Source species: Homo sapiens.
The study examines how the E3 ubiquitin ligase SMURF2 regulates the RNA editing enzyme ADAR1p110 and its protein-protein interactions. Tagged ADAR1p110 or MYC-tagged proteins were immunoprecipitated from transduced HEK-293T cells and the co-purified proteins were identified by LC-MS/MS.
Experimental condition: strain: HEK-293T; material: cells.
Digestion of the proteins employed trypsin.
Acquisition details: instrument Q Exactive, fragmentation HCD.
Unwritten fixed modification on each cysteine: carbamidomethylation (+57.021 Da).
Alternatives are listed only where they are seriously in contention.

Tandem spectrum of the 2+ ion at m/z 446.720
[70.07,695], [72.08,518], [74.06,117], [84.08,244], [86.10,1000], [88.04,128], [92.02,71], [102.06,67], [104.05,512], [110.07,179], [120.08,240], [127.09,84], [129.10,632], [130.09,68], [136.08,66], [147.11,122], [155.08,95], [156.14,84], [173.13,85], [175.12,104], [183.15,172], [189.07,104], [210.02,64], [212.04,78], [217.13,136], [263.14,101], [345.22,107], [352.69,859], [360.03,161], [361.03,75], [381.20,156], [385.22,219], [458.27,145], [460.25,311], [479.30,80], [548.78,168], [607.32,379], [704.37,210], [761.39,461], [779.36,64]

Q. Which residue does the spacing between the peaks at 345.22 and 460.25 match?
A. Spacing 115.03 -> aspartate (D), residue mass 115.03.

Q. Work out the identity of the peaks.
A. [(352.69, "y6^2+"), (70.07, "imm. P"), (72.08, "imm. V"), (104.05, "imm. M"), (761.39, "y7"), (607.32, "y5"), (460.25, "y4"), (120.08, "imm. F"), (704.37, "y6"), (381.20, "y7^2+"), (88.04, "imm. D"), (345.22, "y3"), (189.07, "b2"), (175.12, "y1"), (155.08, "int. GP"), (127.09, "int. GP-CO")]

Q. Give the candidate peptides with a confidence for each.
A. MGPFDVAR
Probability correct: 0.99